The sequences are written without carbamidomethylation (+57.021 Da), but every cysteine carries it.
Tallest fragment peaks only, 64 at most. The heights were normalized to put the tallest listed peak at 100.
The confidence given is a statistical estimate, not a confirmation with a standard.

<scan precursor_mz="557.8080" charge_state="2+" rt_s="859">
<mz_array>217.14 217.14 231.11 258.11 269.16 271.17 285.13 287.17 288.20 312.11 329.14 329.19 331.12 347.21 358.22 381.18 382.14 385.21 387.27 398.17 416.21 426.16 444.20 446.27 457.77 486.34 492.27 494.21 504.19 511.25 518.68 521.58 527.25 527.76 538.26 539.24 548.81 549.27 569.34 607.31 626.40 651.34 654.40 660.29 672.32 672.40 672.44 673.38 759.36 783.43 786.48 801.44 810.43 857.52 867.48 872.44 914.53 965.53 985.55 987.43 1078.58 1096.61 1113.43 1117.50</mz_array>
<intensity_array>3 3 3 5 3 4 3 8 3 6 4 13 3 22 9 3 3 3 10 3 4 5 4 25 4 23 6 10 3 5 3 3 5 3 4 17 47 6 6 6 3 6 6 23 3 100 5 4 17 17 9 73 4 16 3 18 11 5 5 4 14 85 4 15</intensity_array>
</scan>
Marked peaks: y3 (347.21); y4 (446.27); y6 (672.44); y7 (786.48); y8 (857.52); b2 (258.11); b3 (329.14); y3-H2O (329.19); y5-H2O^2 (271.17); b3-NH3 (312.11); b4-NH3 (426.16); b5-H2O (538.26); b5-NH3 (539.24); b6-H2O (651.34); precursor-H2O^2 (548.81)
Peptide: QEANILVTAR - strong, 90%
Modified residues: none | Calculated monoisotopic mass: 1113.6142 Da | Intensity explained: 25% | Backbone bonds with an ion: 5 of 9 | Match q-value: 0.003 | Protein match: Band 7 protein (Amuc_0578, B2UPD8) | Organism: Akkermansia muciniphila | Precursor neutral mass: 1113.601 Da

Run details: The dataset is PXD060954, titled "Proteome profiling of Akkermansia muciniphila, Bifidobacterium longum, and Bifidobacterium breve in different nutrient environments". The sample was prepared from Akkermansia muciniphila ATCC BAA-835. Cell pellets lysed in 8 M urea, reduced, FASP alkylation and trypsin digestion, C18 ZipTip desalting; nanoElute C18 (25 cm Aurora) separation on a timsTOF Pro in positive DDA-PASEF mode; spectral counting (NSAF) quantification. Sample details: strain: ATCC BAA-835; treatment: monoculture; medium: BHI base medium; material: cell pellet; time: 24 h. Protein digestion was performed with trypsin. The peptides were measured on timsTOF Pro.